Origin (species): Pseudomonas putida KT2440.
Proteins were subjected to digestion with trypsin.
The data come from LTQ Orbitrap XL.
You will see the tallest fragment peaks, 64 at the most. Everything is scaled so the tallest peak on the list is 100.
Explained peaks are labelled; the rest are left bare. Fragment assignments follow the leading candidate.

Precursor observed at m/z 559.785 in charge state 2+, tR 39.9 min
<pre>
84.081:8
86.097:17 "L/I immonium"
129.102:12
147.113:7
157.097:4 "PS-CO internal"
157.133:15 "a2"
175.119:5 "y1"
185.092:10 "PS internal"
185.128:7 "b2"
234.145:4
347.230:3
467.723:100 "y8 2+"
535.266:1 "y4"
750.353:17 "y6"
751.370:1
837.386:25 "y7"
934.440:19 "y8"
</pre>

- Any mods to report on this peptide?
  None to report.

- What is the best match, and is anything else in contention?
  {"LAPSSQQTMR": 0.99}

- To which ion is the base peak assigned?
  The peak at m/z 467.723 is the ion y8 2+, which here means the last 8 residues (PSSQQTMR), charge 2+.

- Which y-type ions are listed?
  y1, y4, y6, y7 and y8.